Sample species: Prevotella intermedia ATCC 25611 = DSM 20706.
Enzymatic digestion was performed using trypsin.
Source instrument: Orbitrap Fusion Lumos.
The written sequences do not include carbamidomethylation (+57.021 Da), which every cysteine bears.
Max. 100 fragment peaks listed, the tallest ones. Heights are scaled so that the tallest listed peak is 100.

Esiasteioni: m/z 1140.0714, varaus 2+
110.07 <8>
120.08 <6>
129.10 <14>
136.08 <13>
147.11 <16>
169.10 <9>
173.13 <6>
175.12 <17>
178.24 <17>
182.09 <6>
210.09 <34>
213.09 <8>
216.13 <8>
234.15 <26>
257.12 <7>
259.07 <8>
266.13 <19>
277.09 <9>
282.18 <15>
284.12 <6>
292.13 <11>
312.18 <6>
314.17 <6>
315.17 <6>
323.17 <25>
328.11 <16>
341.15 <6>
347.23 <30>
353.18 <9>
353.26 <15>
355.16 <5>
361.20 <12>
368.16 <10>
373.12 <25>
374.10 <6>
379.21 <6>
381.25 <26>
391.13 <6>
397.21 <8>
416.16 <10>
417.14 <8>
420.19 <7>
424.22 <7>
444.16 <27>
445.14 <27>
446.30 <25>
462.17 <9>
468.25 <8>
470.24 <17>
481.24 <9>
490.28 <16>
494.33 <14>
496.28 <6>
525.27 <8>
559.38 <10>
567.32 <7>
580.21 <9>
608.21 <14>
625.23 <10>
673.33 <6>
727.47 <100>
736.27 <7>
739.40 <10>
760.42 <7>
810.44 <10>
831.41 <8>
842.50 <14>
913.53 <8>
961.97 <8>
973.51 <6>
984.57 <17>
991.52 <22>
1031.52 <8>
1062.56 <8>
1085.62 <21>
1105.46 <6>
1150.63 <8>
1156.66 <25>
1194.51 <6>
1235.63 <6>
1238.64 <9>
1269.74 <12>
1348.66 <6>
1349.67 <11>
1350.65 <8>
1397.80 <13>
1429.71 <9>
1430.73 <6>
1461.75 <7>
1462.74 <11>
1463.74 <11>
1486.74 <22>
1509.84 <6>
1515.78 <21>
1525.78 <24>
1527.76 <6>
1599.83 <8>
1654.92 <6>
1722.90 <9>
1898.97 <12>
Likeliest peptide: FSGTWTIGGGNAVSLGLGYEHR (0.90)
PTMs: none; Molecular formula: C102H151N29O31; Calculated monoisotopic mass: 2278.1131 Da; Intensity explained: 9%; Cleavages seen: 8 of 21; Neutral mass: 2278.128 Da
Explained peaks: 110.07 = imm H | 120.08 = imm F | 136.08 = imm Y | 175.12 = y1 | 292.13 = b3 | 312.18 = y2 | 831.41 = y7 | 1031.52 = y9 | 1429.71 = y14 | 1486.74 = y15 | 1599.83 = y16
Likely also present: EM[+15.9949]NAYQQQLATAADPALVISK (2+, m/z 1139.57): 147.11 = y1 | 234.15 = y2 | 277.09 = b2 | 347.23 = y3 | 391.13 = b3 | 446.30 = y4 | 462.17 = b4 | 559.38 = y5 | 625.23 = b5 | 727.47 = y7 | 842.50 = y8 | 913.53 = y9 | 984.57 = y10 | 1085.62 = y11 | 1156.66 = y12 | 1269.74 = y13 | 1397.80 = y14